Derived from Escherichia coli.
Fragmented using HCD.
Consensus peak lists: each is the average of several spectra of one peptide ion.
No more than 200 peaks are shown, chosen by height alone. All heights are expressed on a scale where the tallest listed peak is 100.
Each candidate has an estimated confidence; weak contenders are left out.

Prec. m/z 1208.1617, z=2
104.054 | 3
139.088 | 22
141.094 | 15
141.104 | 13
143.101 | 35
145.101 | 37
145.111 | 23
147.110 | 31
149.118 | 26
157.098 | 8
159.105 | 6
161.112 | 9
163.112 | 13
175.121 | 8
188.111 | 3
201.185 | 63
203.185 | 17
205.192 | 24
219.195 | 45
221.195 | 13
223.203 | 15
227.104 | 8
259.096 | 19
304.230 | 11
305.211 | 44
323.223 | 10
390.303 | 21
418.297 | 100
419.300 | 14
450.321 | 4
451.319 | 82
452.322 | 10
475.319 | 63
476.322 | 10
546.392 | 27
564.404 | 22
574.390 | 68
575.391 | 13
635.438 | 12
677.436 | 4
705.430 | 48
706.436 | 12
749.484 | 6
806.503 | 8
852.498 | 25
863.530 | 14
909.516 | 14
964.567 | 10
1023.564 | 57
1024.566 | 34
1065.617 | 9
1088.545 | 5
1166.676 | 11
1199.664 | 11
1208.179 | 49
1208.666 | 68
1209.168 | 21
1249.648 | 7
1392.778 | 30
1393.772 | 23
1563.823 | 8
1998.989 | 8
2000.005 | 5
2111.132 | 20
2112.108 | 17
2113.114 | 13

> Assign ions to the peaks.
| m/z | ion |
|---|---|
| 451.319 | y1 |
| 564.404 | y2 |
| 635.438 | y3 |
| 749.484 | y4 |
| 806.503 | y5 |
| 863.530 | y6 |
| 964.567 | y7 |
| 1065.617 | y8 |
| 1166.676 | y9 |
| 1392.778 | y11 |
| 1563.823 | y13 |
| 418.297 | b1 |
| 475.319 | b2 |
| 574.390 | b3 |
| 705.430 | b4 |
| 852.498 | b5 |
| 909.516 | b6 |
| 1023.564 | b7 |
| 1249.648 | b9 |
| 390.303 | a1 |
| 546.392 | a3 |
| 677.436 | a4 |
| 1199.664 | parent-NH3++ |
| 1208.179 | parent++ |
| 157.098 | int. GV |
| 227.104 | int. PE |
| 104.054 | immonium M |
| 305.211 | whole tag |
| 419.300 | b1 isotope |
| 452.322 | y1 isotope |
| 476.322 | b2 isotope |
| 575.391 | b3 isotope |
| 706.436 | b4 isotope |
| 1024.566 | b7 isotope |
| 1208.666 | parent++ isotope |
| 1209.168 | parent++ 2nd isotope |
| 1393.772 | y11 isotope |

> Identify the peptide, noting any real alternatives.
(itraq8)-IGVMFGNPETTTGGNALK(itraq8), probability 0.99

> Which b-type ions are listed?
b1, b2, b3, b4, b5, b6, b7 and b9.